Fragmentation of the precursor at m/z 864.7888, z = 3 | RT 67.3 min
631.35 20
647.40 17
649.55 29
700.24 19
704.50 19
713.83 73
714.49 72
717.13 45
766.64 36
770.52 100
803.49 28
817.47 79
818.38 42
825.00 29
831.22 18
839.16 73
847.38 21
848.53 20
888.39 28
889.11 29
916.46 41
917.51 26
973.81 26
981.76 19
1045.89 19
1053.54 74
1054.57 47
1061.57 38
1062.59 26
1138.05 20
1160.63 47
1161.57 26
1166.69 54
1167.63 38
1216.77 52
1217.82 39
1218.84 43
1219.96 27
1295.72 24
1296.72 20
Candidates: {"(+304.21)-NVEGVEEVHELHVWQLAGSR": "near certain, 99%"}
PTMs: a TMTpro tag on the N-terminus
Formula: C108[13C]7H179N31[15N]2O35
Theoretical neutral mass: 2591.3417 Da
Error: +1.1 ppm
Intensity explained: 77%
Protein match: Proton-coupled zinc antiporter SLC30A1 (SLC30A1, Q9Y6M5)
Residues the ladder does not order: N1-E3, L16-A17, G18-R20
Ions assigned: 631.35 -> y6+; 647.40 -> b3+; 649.55 -> b9++ or y17+++; 704.50 -> b4+; 713.83 -> b10++; 717.13 -> y12++; 766.64 -> y13++; 770.52 -> b11++; 803.49 -> b5+; 817.47 -> y7+; 818.38 -> y7+ isotope; 831.22 -> y14++; 839.16 -> b12++; 888.39 -> b13++; 916.46 -> y8+; 917.51 -> y8+ isotope; 973.81 -> y17++; 981.76 -> b14++; 1045.89 -> b15++; 1053.54 -> y9+; 1054.57 -> y9+ isotope; 1061.57 -> b7+; 1062.59 -> b7+ isotope; 1138.05 -> b17++; 1160.63 -> b8+; 1161.57 -> b8+ isotope; 1166.69 -> y10+; 1167.63 -> y10+ isotope; 1295.72 -> y11+; 1296.72 -> y11+ isotope

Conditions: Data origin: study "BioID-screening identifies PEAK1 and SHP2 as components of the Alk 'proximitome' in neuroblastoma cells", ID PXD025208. Organism of origin: Homo sapiens. Conditions of this sample: strain: neuroblastoma cell line expressing inducible ALK-BirA*; material: cells; extract: streptavidin pull-down of biotinylated proteins. The protease here was trypsin. Acquired on Orbitrap Fusion Lumos with CID. MS2 resolution: low (0.5 m/z tolerance).